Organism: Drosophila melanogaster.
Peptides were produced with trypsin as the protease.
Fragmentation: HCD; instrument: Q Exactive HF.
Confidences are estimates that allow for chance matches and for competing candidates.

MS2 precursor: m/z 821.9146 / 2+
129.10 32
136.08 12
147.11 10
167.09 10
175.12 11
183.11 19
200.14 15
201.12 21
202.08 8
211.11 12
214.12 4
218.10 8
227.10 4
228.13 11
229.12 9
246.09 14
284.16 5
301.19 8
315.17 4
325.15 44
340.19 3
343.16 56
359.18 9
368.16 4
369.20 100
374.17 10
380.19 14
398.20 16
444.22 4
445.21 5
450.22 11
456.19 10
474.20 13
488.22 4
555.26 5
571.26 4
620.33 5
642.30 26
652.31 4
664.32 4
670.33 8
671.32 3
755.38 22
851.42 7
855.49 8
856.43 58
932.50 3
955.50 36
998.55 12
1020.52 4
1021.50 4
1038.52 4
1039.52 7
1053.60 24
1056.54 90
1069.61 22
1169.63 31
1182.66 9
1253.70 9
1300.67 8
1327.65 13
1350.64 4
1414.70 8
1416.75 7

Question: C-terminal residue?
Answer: Arginine, symbol R.

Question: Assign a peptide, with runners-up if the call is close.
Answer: EVNMLTVTLSADH(cam)R (prob. 90%)

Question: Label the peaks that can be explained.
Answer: 175.12 = y1+, 201.12 = a2+, 211.11 = b2-H2O+, 214.12 = int. VN, 218.10 = int. NM-CO, 229.12 = b2+, 246.09 = int. NM, 315.17 = a3+, 325.15 = b3-H2O+, 343.16 = b3+, 359.18 = int. NML, 369.20 = y2+, 456.19 = b4-H2O+, 474.20 = b4+, 555.26 = y4+, 642.30 = y5+, 670.33 = b6-H2O+, 755.38 = y6+, 856.43 = y7+, 955.50 = y8+, 1039.52 = y9-NH3+, 1056.54 = y9+, 1169.63 = y10+, 1300.67 = y11+, 1414.70 = y12+

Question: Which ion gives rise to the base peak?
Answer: The identity of the m/z 369.20 peak is y2+: the last 2 residues (HR), charge 1+.

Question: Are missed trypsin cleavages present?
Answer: No missed cleavages.

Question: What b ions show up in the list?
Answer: b2, b3 and b4.

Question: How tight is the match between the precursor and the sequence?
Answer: Theory gives m/z 821.9145; the error is then +0.1 ppm.